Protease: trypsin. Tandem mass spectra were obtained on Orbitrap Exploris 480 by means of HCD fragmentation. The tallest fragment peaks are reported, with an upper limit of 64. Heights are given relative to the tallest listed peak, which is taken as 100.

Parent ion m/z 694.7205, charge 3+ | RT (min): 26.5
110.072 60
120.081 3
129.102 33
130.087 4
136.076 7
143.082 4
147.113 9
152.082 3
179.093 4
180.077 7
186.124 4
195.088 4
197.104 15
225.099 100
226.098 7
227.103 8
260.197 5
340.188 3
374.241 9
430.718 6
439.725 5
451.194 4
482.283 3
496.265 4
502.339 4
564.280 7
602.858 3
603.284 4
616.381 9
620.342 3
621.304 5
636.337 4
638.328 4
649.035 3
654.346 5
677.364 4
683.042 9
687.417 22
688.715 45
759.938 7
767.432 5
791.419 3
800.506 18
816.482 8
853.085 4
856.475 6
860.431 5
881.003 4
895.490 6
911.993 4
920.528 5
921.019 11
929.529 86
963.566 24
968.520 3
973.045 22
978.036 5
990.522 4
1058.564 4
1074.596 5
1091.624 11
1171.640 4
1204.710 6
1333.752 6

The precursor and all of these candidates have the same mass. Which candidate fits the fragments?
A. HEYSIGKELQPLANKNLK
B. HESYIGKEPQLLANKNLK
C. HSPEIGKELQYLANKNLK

Option C.

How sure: very high, 99%
Fragment matches: imm(H) 110.072, y(1)-H2O 129.102, y(1)-NH3 130.087, imm(Y) 136.076, y(1) 147.113, GK internal 186.124, a(2) 197.104, b(2) 225.099, b(4)^2 226.098, PE internal 227.103, y(2) 260.197, PEI internal 340.188, y(3) 374.241, b(8)-H2O^2 430.718, b(8)^2 439.725, b(4) 451.194, y(8)^2 482.283, b(9)^2 496.265, y(4) 502.339, b(5) 564.280, y(10)^2 602.858, y(5) 616.381, b(6) 621.304, y(17)^3 649.035, PEIGKE internal 654.346, y(6) 687.417, parent-H2O^3 688.715, y(13)^2 759.938, y(7) 800.506, y(14)^2 816.482, b(8)-H2O 860.431, y(15)^2 881.003, y(16)-H2O^2 920.528, y(16)-NH3^2 921.019, y(16)^2 929.529, y(8) 963.566, b(17)^2 968.520, y(17)^2 973.045, y(9)-NH3 1074.596, y(9) 1091.624, y(10) 1204.710, y(11) 1333.752